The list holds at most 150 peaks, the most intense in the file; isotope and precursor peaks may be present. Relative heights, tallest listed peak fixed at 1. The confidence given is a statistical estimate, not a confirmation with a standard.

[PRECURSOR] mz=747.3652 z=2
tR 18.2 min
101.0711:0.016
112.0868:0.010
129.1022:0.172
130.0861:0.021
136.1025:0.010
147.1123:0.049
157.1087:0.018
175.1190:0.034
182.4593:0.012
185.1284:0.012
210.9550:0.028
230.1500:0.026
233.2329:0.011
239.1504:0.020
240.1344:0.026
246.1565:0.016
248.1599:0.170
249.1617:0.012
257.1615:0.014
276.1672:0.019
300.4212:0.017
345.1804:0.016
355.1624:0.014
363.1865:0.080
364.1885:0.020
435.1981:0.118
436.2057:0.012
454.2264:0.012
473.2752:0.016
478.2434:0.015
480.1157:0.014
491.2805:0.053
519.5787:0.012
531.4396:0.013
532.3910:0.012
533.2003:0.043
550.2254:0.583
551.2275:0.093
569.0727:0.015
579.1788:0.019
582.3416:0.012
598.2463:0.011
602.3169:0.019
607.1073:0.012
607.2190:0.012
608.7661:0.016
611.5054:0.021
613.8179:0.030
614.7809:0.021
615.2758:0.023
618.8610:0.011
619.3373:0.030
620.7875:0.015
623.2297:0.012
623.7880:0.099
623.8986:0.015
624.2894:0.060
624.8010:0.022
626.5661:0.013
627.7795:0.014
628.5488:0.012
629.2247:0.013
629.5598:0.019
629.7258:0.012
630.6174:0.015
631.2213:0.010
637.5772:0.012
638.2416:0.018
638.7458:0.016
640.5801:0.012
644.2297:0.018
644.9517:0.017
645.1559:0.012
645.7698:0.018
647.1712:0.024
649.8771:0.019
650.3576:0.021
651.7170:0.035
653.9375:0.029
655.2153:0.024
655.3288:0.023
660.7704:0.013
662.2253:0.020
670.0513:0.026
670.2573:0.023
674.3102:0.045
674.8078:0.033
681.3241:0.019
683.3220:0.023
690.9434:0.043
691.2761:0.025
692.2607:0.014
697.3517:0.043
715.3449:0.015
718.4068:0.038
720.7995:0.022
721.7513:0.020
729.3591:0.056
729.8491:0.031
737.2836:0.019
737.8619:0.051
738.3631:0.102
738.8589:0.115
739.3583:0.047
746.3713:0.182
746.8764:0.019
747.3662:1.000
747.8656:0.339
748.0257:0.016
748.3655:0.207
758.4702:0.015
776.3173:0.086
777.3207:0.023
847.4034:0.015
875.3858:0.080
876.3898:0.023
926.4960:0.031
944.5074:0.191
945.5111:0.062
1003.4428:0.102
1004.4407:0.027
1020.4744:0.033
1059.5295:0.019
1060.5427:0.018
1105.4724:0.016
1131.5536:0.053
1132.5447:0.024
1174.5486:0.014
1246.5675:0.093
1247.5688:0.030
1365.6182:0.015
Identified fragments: y1 147.1123; y2 248.1599; y3 363.1865; y4 491.2805; y5 619.3373; y6 718.4068; y8 944.5074; y9 1059.5295; y10 1174.5486; b3 435.1981; b4 550.2254; b6 776.3173; b7 875.3858; b8 1003.4428; b10 1246.5675; b10²⁺ 623.7880; b11²⁺ 674.3102; y1-H2O 129.1022; y1-NH3 130.0861; y2-H2O 230.1500; y4-H2O 473.2752; y5-NH3 602.3169; y8-H2O 926.4960; b4-NH3 533.2003; b10-H2O²⁺ 614.7809; b10-NH3²⁺ 615.2758; parent-H2O²⁺ 738.3631; parent²⁺ 747.3662; int. QK 257.1615; int. PEVQ 454.2264; int. PEVQKD 697.3517; imm. Q 101.0711; imm. R-NH3 112.0868; y2 iso1 249.1617; y3 iso1 364.1885; b3 iso1 436.2057; b4 iso1 551.2275; b10²⁺ iso1 624.2894; b11²⁺ iso1 674.8078; parent-H2O²⁺ iso1 738.8589; parent-H2O²⁺ iso2 739.3583; parent²⁺ iso1 747.8656; parent²⁺ iso2 748.3655; b6 iso1 777.3207; b7 iso1 876.3898; y8 iso1 945.5111; b8 iso1 1004.4407; b10 iso1 1247.5688
Assignment: RYDDPEVQKDTK
Reliability: 0.99
PTMs: none
Mass error: +0.0 ppm
Intensity explained: 72%
Cleavages seen: 9 of 11
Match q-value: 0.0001
Taxon: Mus musculus
Observed mass: 1492.716 Da
Order not shown by the fragments: R1-Y2, P5-E6

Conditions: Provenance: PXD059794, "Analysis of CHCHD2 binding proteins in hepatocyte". The biological source of the sample is Mus musculus. Experimental condition: material: primary hepatocytes; genotype: overexpression of human CHCHD2 (adenovirus); extract: co-immunoprecipitation eluate. Protease for the digest: trypsin. Mass spectrometer: Q Exactive HF.